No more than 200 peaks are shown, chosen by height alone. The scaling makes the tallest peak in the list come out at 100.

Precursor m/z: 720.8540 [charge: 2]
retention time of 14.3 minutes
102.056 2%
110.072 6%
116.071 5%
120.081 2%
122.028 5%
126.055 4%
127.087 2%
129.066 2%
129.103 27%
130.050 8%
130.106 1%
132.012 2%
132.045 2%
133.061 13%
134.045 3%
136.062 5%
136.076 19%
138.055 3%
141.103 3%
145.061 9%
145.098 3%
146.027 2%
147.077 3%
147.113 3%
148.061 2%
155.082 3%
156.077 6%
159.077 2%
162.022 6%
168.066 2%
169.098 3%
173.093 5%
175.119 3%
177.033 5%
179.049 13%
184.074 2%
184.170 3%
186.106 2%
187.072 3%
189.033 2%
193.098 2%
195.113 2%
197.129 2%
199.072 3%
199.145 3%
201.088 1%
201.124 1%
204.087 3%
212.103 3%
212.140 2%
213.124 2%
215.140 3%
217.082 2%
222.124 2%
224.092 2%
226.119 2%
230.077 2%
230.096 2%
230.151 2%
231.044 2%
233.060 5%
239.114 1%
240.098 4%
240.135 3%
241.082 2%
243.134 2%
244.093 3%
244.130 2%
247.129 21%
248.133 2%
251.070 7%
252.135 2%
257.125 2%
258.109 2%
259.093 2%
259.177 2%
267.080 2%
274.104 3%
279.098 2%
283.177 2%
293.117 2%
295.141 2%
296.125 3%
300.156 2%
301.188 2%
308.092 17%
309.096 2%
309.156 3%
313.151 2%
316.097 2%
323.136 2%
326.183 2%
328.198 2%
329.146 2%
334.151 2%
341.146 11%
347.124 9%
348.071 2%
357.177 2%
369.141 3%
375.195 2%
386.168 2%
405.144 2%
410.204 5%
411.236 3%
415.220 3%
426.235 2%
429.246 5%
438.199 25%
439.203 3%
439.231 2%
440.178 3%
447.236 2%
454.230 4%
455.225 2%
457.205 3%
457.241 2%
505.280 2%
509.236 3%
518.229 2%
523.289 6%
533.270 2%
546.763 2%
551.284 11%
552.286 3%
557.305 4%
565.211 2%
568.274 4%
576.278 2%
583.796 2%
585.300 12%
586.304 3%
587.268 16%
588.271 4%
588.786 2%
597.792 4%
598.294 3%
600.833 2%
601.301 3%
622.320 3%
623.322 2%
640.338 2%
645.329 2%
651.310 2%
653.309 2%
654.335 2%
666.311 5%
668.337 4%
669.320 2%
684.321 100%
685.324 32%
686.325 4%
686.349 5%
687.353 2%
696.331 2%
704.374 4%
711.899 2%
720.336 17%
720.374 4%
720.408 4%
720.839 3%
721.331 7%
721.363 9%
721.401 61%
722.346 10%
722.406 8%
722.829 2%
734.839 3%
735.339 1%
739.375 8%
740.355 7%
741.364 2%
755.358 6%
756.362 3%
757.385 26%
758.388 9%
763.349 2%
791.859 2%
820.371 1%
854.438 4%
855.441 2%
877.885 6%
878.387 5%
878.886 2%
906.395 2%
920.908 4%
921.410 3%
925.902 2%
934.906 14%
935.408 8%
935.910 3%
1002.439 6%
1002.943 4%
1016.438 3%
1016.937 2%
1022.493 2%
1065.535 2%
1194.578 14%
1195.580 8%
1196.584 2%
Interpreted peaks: y1 = 134.045, y2 = 247.129, y6 = 587.268, y7 = 684.321, y8 = 755.358, b2 = 173.093, b3 = 301.188, b4 = 429.246, b5 = 557.305, b6 = 686.349, b7 = 757.385, b8 = 854.438, b11 = 1065.535, b11^2+ = 533.270, b12 = 1194.578, b12^2+ = 597.792, b13^2+ = 654.335, y7-H2O = 666.311, b2-H2O = 155.082, b3-H2O = 283.177, b4-H2O = 411.236, b6-H2O = 668.337, b6-NH3 = 669.320, b7-H2O = 739.375, b7-NH3 = 740.355, b12-H2O^2+ = 588.786, b13-H2O^2+ = 645.329, a2 = 145.098, int PGG = 212.103, int GGE = 244.093, int PPG = 252.135, int GEI = 300.156, int PPGG = 309.156, int QEA = 329.146, int PGGE = 341.146, int GGEI = 357.177, int QQE = 386.168, int PPGGE = 438.199, int PGGEI = 454.230, int QQEA = 457.205, int PPGGEI = 551.284, imm(E) = 102.056, y2 isotope = 248.133, int PPGGE isotope = 439.203, int PPGGEI isotope = 552.286, y6 isotope = 588.271, b12^2+ isotope = 598.294, y7 isotope = 685.324, y7 2nd isotope = 686.325, b6 isotope = 687.353, b7-NH3 isotope = 741.364, y8 isotope = 756.362, b7 isotope = 758.388, b8 isotope = 855.441, b12 isotope = 1195.580, b12 2nd isotope = 1196.584
Leading candidate: ATKQQEAPPGGEID
Assignment confidence: very strong
Mods: none
Molecular formula: C60H97N17O24
Calculated monoisotopic mass: 1439.6892 Da
Error: +2.9 ppm
Cleavages seen: 10 of 13
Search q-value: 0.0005
Measured neutral mass: 1439.693 Da
Residues whose order the peaks leave open: A1-T2, P9-G11

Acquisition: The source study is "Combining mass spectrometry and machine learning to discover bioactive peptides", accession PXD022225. Sample origin: Mus musculus. Sample conditions: material: liver; strain: C57BL/KS; genotype: Lepr db/+; health: lean control; time: age 15 weeks. Keep in mind that nobody digested this sample with a protease before measuring it. Fragmentation | HCD.